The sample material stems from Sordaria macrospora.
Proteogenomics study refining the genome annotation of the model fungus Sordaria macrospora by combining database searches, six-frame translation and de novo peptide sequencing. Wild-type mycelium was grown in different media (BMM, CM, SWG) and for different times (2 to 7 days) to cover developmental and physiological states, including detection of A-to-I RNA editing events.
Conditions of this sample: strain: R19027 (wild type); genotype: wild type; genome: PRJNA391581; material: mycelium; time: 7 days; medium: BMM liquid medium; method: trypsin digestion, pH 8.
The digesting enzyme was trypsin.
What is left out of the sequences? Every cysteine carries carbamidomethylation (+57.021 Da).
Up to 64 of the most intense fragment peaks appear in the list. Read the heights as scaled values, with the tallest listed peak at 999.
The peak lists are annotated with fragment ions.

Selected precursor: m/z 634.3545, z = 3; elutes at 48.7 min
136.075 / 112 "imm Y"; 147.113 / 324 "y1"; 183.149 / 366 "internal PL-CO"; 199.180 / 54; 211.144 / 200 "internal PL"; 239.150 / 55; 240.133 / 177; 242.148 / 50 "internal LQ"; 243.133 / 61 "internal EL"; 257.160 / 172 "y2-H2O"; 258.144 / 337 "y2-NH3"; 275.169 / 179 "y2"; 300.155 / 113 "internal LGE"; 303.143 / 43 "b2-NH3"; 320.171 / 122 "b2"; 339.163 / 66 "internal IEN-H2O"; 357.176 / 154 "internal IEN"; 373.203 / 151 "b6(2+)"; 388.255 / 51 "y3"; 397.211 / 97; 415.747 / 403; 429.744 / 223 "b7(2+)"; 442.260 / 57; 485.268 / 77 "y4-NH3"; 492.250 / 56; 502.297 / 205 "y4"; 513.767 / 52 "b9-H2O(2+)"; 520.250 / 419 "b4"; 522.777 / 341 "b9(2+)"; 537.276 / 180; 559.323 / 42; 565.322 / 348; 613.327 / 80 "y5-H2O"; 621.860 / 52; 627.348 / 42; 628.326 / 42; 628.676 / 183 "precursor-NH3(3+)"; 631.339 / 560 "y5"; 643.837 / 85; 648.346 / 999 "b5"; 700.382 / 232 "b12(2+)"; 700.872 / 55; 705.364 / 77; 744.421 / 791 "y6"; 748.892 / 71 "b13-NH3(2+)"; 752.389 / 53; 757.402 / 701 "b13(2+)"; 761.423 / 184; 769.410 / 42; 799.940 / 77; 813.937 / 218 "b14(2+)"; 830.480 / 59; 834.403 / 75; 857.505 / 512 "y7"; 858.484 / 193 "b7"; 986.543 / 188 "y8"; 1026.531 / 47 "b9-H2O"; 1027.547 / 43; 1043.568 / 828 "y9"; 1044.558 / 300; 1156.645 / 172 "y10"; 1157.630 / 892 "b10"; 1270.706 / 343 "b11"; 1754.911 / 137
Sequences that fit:
#1 YRAEKPLGELIENLQK: 99%
Elemental formula: C85H141N23O26
Calculated monoisotopic mass: 1900.0418 Da
Precursor mass error: -0.1 ppm
Explained intensity: 80%
Protein: V-type proton ATPase subunit C (SMACR_08457, A0A8S8ZI23)
Organism: Sordaria macrospora
Precursor neutral mass: 1900.042 Da